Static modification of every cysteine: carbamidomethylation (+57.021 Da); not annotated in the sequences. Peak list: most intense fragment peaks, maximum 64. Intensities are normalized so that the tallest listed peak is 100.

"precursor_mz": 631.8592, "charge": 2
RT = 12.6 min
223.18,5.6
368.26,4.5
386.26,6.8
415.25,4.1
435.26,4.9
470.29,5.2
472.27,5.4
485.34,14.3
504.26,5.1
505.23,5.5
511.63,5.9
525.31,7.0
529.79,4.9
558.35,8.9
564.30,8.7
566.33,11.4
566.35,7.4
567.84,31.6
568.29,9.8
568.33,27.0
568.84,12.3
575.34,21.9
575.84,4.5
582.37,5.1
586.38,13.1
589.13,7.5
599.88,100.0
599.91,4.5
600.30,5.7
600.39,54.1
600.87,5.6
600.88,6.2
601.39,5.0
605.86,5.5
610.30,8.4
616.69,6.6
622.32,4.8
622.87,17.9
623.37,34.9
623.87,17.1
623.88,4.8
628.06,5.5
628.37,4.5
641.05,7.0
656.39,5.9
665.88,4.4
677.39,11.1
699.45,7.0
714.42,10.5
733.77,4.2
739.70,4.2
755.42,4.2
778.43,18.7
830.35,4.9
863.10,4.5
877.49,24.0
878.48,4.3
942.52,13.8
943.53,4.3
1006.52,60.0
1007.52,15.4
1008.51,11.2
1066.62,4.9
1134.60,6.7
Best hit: KKEVTLERM(+15.99)L [0.99]
Chemical formula: C54H99N15O17S | Share of listed intensity explained: 38% | Organism: Homo sapiens
Assignments:
m/z 368.26: b3-18
m/z 386.26: b3
m/z 435.26: y3
m/z 485.34: b4
m/z 558.35: a5
m/z 564.30: y4
m/z 566.33: b9^2
m/z 567.84: y9^2
m/z 568.33: b5-18
m/z 586.38: b5
m/z 622.87: parent-18^2
m/z 677.39: y5
m/z 699.45: b6
m/z 778.43: y6
m/z 877.49: y7
m/z 878.48: y7 13C
m/z 1006.52: y8
m/z 1007.52: y8 13C
m/z 1134.60: y9

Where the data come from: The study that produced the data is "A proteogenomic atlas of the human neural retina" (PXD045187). Sample origin: Homo sapiens. Recorded for this sample: material: neural retina; clinical group: healthy (no visual impairment). The peptides come from proteins digested with chymotrypsin. Spectra from timsTOF Pro 2. Expect fragment mass errors of up to 0.5 m/z.